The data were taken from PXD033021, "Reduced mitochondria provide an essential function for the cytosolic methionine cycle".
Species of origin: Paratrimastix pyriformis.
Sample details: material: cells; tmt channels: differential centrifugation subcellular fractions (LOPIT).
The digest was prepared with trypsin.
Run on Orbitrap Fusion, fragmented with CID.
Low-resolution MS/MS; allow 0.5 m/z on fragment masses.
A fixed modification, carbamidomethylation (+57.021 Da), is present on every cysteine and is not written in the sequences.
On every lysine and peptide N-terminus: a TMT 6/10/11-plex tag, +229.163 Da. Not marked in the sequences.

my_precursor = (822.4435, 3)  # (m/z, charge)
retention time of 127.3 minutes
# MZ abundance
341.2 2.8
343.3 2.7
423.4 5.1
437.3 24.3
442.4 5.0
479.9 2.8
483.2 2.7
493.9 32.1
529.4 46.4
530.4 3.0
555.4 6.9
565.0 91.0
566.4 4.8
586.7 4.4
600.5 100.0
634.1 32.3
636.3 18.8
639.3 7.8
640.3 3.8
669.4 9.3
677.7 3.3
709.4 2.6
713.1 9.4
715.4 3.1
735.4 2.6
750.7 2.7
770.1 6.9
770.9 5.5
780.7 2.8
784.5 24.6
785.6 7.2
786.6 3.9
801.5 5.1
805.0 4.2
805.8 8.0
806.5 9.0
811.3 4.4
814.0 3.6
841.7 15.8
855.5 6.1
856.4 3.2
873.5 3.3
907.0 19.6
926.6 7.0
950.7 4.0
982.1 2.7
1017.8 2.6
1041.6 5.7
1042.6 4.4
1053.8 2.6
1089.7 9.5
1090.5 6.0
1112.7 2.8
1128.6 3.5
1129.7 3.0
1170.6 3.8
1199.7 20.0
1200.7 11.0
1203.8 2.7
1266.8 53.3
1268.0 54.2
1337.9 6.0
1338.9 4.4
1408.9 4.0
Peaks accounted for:
b9^2 600.5
b8^2 565.0
y14 1266.8
b7^2 529.4
y14^2 634.1
b6^2 493.9
y8 784.5
b5^2 437.3
b9 1199.7
b15^2 841.7
b9 13C 1200.7
b12^2 713.1
y15^2 or y7-H2O 669.4
b14^2 805.8
b3 639.3
y8 13C 785.6
y10 926.6
y9 855.5
y11 1041.6
y11 13C 1042.6
b3 13C 640.3
b8 1128.6
b5 873.5
y9 13C 856.4
b8 13C 1129.7
y12 1112.7
y3-H2O 343.3
b18^2 982.1
b19^2 1017.8
Suggested sequence: DFFPHLAAAPGADAAPALAAVSR [99%]
Chemical formula: C110[13C]4H174N29[15N]O31
Precursor error: +0.8 ppm
Intensity explained: 70%
Backbone bonds with an ion: 13 of 22
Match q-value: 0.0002
From protein: Tubulin-tyrosine ligase (PAPYR_4157, A0ABQ8UKM7)
Location: 1446-1468